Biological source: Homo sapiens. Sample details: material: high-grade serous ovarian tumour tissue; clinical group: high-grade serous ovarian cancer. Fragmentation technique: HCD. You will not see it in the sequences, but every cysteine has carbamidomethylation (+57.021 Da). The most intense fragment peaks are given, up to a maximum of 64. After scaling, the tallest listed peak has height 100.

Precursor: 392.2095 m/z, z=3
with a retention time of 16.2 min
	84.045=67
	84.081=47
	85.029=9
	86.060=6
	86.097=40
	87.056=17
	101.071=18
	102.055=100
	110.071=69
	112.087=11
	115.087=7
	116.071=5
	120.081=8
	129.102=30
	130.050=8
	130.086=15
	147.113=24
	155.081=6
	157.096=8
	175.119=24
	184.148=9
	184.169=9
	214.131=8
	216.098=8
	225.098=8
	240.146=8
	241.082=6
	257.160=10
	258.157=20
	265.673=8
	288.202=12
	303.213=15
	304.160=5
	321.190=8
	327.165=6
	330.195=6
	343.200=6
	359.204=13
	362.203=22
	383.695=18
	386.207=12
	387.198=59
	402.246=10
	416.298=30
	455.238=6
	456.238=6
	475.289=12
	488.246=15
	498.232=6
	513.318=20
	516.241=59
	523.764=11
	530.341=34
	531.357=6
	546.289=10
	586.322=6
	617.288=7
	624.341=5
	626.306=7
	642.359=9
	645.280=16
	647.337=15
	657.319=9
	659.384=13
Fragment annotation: 147.113 y1+, 303.213 y2+, 416.298 y3+, 530.341 y4+, 265.673 y4++, 659.384 y5+, 330.195 y5++, 258.157 b2+, 387.198 b3+, 516.241 b4+, 645.280 b5+, 129.102 y1-H2O+, 130.086 y1-NH3+, 513.318 y4-NH3+, 257.160 y4-NH3++, 642.359 y5-NH3+, 321.190 y5-H2O++, 240.146 b2-H2O+, 498.232 b4-H2O+, 359.204 a3+, 488.246 a4+, 617.288 a5+, 386.207 p-H2O+++, 84.045 E-H2O immonium, 84.081 K-NH3 immonium, 86.097 L/I immonium, 87.056 N immonium, 102.055 E immonium, 112.087 R-NH3 immonium
Ranked matches:
#1 RTEEENLRK	0.90
PTMs: none
Formula: C47H83N17O18
Calculated monoisotopic mass: 1173.6102 Da
Intensity explained: 65%